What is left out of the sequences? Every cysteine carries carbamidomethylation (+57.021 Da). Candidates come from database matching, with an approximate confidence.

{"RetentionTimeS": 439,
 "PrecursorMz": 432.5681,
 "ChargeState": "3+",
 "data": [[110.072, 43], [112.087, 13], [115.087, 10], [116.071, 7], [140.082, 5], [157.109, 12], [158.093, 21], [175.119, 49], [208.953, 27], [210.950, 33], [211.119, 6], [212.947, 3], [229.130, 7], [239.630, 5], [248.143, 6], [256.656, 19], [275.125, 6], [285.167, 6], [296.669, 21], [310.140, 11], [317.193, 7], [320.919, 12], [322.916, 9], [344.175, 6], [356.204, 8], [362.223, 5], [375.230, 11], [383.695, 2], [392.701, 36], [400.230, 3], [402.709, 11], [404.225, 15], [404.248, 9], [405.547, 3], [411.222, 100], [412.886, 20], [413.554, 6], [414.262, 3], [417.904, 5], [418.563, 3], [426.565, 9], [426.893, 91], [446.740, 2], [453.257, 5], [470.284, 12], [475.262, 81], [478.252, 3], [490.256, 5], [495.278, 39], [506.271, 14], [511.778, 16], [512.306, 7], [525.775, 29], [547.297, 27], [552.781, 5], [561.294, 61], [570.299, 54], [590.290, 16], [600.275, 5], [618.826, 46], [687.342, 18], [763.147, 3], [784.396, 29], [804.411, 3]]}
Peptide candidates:
- RQARPPDASAAR | 99%
Elemental formula: C52H90N22O17
Monoisotopic mass: 1294.6854 Da
Explained intensity: 70%
Cleavages seen: 11 of 11
From protein: Protein Wiz (WIZ, O95785)
Location: 1538-1549
Taxon: Homo sapiens
Marked peaks: 175.119 -> y_1 | 317.193 -> y_3 | 404.225 -> y_4 | 475.262 -> y_5 | 590.290 -> y_6 | 687.342 -> y_7 | 344.175 -> y_7(2+) | 784.396 -> y_8 | 392.701 -> y_8(2+) | 506.271 -> y_10(2+) | 570.299 -> y_11(2+) | 285.167 -> b_2 | 356.204 -> b_3 | 512.306 -> b_4 | 256.656 -> b_4(2+) | 411.222 -> b_7(2+) | 446.740 -> b_8(2+) | 490.256 -> b_9(2+) | 525.775 -> b_10(2+) | 561.294 -> b_11(2+) | 157.109 -> y_1-18 | 158.093 -> y_1-17 | 229.130 -> y_2-17 | 383.695 -> y_8-18(2+) | 495.278 -> b_4-17 | 248.143 -> b_4-17(2+) | 296.669 -> b_5-17(2+) | 804.411 -> b_7-17 | 402.709 -> b_7-17(2+) | 552.781 -> b_11-17(2+) | 426.565 -> precursor-18(3+) | 426.893 -> precursor-17(3+) | 310.140 -> int. PPD | 453.257 -> int. QARP | 112.087 -> immonium R-17

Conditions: The sample originates from Homo sapiens. Sample details: strain: U2OS; material: cells; extract: SUMO-modified peptides enriched; method: Q Exactive HF, fractionated; fraction: fraction 6. Proteins were digested with trypsin. Frag. method: HCD.